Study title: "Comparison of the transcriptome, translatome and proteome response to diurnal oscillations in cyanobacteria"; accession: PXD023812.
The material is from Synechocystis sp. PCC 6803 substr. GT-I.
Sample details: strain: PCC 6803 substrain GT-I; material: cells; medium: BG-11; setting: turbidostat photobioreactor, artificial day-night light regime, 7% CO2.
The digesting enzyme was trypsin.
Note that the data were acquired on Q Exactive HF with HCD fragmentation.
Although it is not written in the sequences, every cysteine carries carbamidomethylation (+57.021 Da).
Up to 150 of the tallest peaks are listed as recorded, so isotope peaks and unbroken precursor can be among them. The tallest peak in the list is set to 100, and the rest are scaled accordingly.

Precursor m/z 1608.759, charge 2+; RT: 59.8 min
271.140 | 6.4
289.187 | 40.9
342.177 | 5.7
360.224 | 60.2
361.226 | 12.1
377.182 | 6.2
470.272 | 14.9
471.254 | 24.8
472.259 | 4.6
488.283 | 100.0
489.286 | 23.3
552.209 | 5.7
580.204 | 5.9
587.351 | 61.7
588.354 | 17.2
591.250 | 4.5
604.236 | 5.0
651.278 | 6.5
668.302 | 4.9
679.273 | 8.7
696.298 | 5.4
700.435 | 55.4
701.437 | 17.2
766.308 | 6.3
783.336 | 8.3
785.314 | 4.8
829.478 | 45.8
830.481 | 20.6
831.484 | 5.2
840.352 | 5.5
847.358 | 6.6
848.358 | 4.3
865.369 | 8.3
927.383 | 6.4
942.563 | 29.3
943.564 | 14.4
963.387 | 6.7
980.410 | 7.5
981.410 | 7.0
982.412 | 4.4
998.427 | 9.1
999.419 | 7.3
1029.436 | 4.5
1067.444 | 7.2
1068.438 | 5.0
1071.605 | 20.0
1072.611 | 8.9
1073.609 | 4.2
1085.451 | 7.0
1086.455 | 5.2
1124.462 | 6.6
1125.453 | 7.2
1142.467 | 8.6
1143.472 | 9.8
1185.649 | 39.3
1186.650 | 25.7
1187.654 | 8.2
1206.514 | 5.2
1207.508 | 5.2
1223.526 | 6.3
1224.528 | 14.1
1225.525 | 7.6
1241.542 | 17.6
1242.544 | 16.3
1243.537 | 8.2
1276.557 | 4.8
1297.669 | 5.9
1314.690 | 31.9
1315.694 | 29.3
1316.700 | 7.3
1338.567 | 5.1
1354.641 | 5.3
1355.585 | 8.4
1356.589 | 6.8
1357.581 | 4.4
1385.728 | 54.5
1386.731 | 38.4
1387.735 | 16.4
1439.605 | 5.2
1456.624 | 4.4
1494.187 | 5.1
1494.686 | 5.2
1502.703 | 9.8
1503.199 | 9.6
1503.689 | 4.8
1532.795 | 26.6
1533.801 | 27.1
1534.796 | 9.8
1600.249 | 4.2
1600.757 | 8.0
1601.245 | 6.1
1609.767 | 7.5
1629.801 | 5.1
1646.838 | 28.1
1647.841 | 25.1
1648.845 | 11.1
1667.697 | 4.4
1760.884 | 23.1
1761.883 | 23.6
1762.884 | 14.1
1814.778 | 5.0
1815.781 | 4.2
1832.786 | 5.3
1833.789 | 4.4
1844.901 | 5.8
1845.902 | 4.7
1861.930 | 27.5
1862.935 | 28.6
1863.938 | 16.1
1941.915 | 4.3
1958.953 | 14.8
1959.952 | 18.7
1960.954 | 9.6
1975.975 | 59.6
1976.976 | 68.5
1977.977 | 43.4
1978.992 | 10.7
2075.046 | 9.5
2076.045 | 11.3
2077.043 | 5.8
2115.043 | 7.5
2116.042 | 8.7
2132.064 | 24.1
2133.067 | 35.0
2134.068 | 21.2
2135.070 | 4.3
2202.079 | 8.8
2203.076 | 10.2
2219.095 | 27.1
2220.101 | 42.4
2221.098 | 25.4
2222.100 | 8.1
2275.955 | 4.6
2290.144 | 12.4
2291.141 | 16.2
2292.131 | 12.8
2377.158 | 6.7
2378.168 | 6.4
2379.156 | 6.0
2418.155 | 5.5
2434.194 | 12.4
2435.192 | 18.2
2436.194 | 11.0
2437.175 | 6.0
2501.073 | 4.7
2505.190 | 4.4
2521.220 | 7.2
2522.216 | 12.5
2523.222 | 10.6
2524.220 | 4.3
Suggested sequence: VNYN[Deamidated]GFSGSASGVNTNNFAENELELVQAAAK
Match probability: 90%
Modifications: deamidation on N4; Molecular formula: C138H210N38O51; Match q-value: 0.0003; Source protein: Photosystem I reaction center subunit IV (psaE, P12975); Residues: 44-74; Observed mass: 3215.503 Da; Order not shown by the fragments: V1-Y3, N4-F6, A29-K31
Peak identities: 488.28 is y5; 1976.98 is y18 isotope; 587.35 is y6; 360.22 is y4; 1975.98 is y18; 700.44 is y7; 1385.73 is y13; 829.48 is y8; 1977.98 is y18 2nd isotope; 2220.10 is y21 isotope; 289.19 is y3; 1185.65 is y11; 1386.73 is y13 isotope; 2133.07 is y20 isotope; 1314.69 is y12; 1315.69 is y12 isotope; 942.56 is y9; 1862.94 is y17 isotope; 1646.84 is y15; 1861.93 is y17; 2219.10 is y21; 1533.80 is y14 isotope; 1532.80 is y14; 1186.65 is y11 isotope; 2221.10 is y21 2nd isotope; 1647.84 is y15 isotope; 471.25 is y5-NH3; 2132.06 is y20; 1761.88 is y16 isotope; 489.29 is y5 isotope; 1760.88 is y16; 2134.07 is y20 2nd isotope; 830.48 is y8 isotope; 1071.61 is y10; 1959.95 is y18-NH3 isotope; 2435.19 is y24 isotope; 1241.54 is b13; 701.44 is y7 isotope; 588.35 is y6 isotope; 1387.74 is y13 2nd isotope; 1242.54 is b13 isotope; 2291.14 is y22 isotope; 1863.94 is y17 2nd isotope; 1958.95 is y18-NH3; 943.56 is y9 isotope; 1224.53 is b13-NH3; 1762.88 is y16 2nd isotope; 2292.13 is y22 2nd isotope; 2522.22 is y25 isotope; 2290.14 is y22; 2434.19 is y24; 361.23 is y4 isotope; 2076.05 is y19 isotope; 1648.85 is y15 2nd isotope; 2436.19 is y24 2nd isotope; 1978.99 is y18 3rd isotope; 2523.22 is y25 2nd isotope; 2203.08 is y21-NH3 isotope; 1143.47 is b12 isotope; 1534.80 is y14 2nd isotope; 1960.95 is y18-NH3 2nd isotope; 2075.05 is y19; 998.43 is b10; 1072.61 is y10 isotope; 2202.08 is y21-NH3; 679.27 is b6-NH3; 2116.04 is y20-NH3 isotope; 1142.47 is b12; 1355.59 is b14; 783.34 is b7; 1243.54 is b13 2nd isotope; 1187.65 is y11 2nd isotope; 2222.10 is y21 3rd isotope; 1600.76 is parent-NH3++ isotope; 1225.53 is b13-NH3 isotope; 2115.04 is y20-NH3; 980.41 is b10-H2O; 1316.70 is y12 2nd isotope; 2521.22 is y25; 1067.44 is b11-H2O; 1125.45 is b12-NH3; 981.41 is b10-H2O isotope; 1085.45 is b11; 1356.59 is b14 isotope; 2377.16 is y23; 1124.46 is b12-H2O; 271.14 is internal GVN; 2378.17 is y23 isotope; 927.38 is b9; 1223.53 is b13-H2O; 766.31 is b7-NH3; 377.18 is b3; 1601.25 is parent-NH3++ 2nd isotope; 2379.16 is y23 2nd isotope; 1297.67 is y12-NH3; 1844.90 is y17-NH3; 2077.04 is y19 2nd isotope; 342.18 is internal QAAA; 840.35 is b8; 696.30 is b6; 1354.64 is y27-NH3++; 1086.46 is b11 isotope; 1439.61 is b15-NH3; 831.48 is y8 2nd isotope; 1629.80 is y15-NH3; 1338.57 is b14-NH3; 1068.44 is b11-H2O isotope; 668.30 is a6; 1845.90 is y17-NH3 isotope; 472.26 is y5-NH3 isotope; 982.41 is b10-H2O 2nd isotope; 1456.62 is b15; 1667.70 is b17-NH3; 1357.58 is b14 2nd isotope; 2524.22 is y25 3rd isotope; 2135.07 is y20 3rd isotope; 1073.61 is y10 2nd isotope; 1600.25 is parent-NH3++